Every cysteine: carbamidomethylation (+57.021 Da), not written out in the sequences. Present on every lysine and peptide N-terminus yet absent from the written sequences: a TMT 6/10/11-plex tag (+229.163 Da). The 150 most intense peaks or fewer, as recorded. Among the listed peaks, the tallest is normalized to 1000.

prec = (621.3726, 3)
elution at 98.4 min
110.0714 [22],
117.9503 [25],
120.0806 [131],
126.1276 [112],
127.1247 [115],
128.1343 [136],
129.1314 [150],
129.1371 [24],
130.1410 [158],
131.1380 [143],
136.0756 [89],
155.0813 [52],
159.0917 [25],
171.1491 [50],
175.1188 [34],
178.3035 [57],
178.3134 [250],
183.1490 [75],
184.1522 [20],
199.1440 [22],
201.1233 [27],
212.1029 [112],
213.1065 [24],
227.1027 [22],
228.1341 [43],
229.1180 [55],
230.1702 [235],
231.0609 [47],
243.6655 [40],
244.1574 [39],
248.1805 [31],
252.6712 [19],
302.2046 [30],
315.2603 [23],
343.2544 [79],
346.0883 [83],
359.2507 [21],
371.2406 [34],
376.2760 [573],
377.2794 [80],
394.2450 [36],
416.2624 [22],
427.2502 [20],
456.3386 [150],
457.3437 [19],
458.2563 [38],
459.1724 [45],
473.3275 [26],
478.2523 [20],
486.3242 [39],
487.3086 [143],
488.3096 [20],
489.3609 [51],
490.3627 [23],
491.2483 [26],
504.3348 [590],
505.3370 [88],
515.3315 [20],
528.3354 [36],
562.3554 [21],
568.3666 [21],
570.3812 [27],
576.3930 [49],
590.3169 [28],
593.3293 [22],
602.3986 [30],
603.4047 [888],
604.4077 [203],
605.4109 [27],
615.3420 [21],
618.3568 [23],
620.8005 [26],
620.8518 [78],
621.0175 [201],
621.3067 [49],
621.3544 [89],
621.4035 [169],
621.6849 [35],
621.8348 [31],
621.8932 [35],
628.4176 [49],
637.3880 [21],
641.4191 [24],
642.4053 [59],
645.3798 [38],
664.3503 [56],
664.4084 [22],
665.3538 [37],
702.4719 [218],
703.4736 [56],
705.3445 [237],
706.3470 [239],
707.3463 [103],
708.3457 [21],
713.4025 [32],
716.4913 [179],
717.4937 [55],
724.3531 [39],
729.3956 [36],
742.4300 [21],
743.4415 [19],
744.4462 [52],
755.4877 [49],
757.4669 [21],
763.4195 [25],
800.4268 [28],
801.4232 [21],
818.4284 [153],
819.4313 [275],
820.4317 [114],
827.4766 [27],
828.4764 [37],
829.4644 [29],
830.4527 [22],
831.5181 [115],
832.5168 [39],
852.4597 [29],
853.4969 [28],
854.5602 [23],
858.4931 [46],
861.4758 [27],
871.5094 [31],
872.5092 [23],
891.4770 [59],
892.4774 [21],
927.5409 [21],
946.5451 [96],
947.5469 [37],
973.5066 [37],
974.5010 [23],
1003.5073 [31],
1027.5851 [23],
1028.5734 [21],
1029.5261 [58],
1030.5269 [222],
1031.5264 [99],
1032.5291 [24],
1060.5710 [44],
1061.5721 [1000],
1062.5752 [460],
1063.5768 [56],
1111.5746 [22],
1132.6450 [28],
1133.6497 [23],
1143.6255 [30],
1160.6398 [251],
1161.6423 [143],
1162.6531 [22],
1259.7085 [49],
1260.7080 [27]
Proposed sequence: ILFLDDDVVVQK - very high, 99%
Chemical formula: C81[13C]8H146N16[15N]2O24 | Calculated mass: 1861.0966 Da | Backbone bonds with an ion: 11 of 11 | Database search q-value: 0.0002
Explained peaks: 120.0806 imm(F) | 126.1276 reporter ion | 127.1247 reporter ion | 128.1343 reporter ion | 129.1314 reporter ion | 129.1371 reporter ion | 130.1410 reporter ion | 131.1380 reporter ion | 171.1491 internal VV-CO | 199.1440 internal VV | 201.1233 internal LD-CO | 228.1341 internal VQ | 229.1180 internal LD | 230.1702 cleaved tag | 231.0609 internal DD | 244.1574 y2-NH3^2 | 252.6712 y2^2 | 302.2046 y3^2 | 315.2603 a1 | 343.2544 b1 | 346.0883 internal DDD | 359.2507 y1-NH3 | 376.2760 y1 | 377.2794 y1 iso1 | 456.3386 b2 | 457.3437 b2 iso1 | 459.1724 internal LDDD | 486.3242 y2-H2O | 487.3086 y2-NH3 | 488.3096 y2-NH3 iso1 | 504.3348 y2 | 505.3370 y2 iso1 | 603.4047 b3 | 604.4077 b3 iso1 | 605.4109 b3 iso2 | 702.4719 y4 | 703.4736 y4 iso1 | 716.4913 b4 | 717.4937 b4 iso1 | 831.5181 b5 | 832.5168 b5 iso1 | 946.5451 b6 | 947.5469 b6 iso1 | 1061.5721 b7 | 1062.5752 b7 iso1 | 1063.5768 b7 iso2 | 1132.6450 a8 | 1133.6497 a8 iso1 | 1160.6398 b8 | 1161.6423 b8 iso1 | 1162.6531 b8 iso2 | 1259.7085 b9 | 1260.7080 b9 iso1

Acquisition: Sample: Arabidopsis thaliana. The sample: strain: Col-4; material: seedlings; genotype: wild type; medium: half-strength Murashige and Skoog, 1% sucrose, agar; fraction: 5. The protease used was trypsin. Instrument used: Orbitrap Fusion Lumos. Fragmentation used: HCD.